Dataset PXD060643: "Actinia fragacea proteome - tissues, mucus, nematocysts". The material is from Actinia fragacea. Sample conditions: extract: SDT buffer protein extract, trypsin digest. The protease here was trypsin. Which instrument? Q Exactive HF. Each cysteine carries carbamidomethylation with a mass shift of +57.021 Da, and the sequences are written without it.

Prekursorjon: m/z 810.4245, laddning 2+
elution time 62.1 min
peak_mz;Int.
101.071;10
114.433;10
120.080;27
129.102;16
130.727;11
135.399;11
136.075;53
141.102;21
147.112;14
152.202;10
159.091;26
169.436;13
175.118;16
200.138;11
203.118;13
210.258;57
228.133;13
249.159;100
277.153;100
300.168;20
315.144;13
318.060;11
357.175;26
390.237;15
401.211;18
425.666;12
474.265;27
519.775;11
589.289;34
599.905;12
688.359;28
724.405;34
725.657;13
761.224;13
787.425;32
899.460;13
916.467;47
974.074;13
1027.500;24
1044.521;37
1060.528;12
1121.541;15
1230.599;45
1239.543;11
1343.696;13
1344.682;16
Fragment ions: Imm-Q = 101.071, y1-18 = 129.102, Imm-Y = 136.075, y1 = 147.112, Imm-W = 159.091, a2 = 249.159, b2 = 277.153, int(IW) = 300.168, int(WQ) = 315.144, int(QEV) = 357.175, b3 = 390.237, y4 = 474.265, y5 = 589.289, y6 = 688.359, y7 = 787.425, y8 = 916.467, y9-17 = 1027.500, y9 = 1044.521, y10 = 1230.599, y11 = 1343.696
Assignment: YIIWQEVVDNNVK
P(correct): 0.99
PTMs: none | Formula: C75H114N18O22 | Mass error: -0.7 ppm | Cleavages seen: 9 of 12 | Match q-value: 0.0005 | From protein: Beta-hexosaminidase (LOC116287940, A0A6P8HD84) | Residues whose order the peaks leave open: Y1-I2, N10-V12